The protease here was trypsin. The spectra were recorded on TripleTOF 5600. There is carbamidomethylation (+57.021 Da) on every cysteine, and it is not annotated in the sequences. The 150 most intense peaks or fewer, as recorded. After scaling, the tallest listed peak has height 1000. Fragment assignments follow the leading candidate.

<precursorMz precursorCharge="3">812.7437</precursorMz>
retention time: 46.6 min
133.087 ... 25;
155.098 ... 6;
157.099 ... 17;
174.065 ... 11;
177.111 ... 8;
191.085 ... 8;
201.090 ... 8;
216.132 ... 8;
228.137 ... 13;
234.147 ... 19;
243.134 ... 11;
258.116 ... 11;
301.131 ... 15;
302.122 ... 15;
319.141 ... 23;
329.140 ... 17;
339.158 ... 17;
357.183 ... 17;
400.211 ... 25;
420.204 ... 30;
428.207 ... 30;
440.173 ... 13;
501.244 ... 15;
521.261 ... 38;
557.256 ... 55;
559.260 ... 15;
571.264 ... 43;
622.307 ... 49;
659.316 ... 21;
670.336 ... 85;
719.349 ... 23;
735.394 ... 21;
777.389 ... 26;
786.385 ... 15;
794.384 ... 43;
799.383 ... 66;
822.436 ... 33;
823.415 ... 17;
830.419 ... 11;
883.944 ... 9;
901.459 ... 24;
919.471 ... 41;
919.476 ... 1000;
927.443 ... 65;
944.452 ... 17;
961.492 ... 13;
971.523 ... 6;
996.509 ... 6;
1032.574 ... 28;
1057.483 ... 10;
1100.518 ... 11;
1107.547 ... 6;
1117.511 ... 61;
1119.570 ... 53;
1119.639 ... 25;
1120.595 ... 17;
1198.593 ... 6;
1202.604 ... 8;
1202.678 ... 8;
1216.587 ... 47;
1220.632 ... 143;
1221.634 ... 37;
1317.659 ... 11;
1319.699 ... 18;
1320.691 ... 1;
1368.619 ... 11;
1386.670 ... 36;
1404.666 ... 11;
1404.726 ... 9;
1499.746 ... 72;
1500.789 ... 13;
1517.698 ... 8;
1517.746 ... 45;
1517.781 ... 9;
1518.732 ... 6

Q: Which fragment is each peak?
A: 234.147 y2 +SK; 420.204 y4 +GE; 521.261 y5 +T; 622.307 y6 +T; 735.394 y7 +L; 822.436 y8 +S; 919.471 y9 +P; 1032.574 y10 +L; 1119.570 y11 +S; 1220.632 y12 +T; 1319.699 y13 +V; 883.944 y16++ +EQW(kyn); 157.099 b2 +VG; 228.137 b3 +A; 357.183 b4 +E; 428.207 b5 +A; 557.256 b6 +E; 670.336 b7 +L; 799.383 b8 +E; 927.443 b9 +Q; 1117.511 b10 +W(kyn); 1216.587 b11 +V; 1317.659 b12 +T; 1404.666 b13 +S; 1517.746 b14 +L; 216.132 y2-H2O; 901.459 y9-H2O; 1202.604 y12-H2O; 996.509 y18-NH3++; 1198.593 b11-H2O; 1386.670 b13-H2O; 1499.746 b14-H2O; 243.134 EL internal; 319.141 QW(kyn) internal; 1221.634 y12 isotope

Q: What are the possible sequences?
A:
  VGAEAELEQW(kyn)VTSLPSLTTGESK: 90%

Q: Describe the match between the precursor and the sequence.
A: Calculation gives m/z 812.7429, hence an error of +1.0 ppm.

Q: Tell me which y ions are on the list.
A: y2, y4, y5, y6, y7, y8, y9, y10, y11, y12, y13 and y16.

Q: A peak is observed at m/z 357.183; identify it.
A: m/z 357.183: b4, the first 4 residues (VGAE), charge 1+.

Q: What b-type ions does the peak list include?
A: b2, b3, b4, b5, b6, b7, b8, b9, b10, b11, b12, b13 and b14.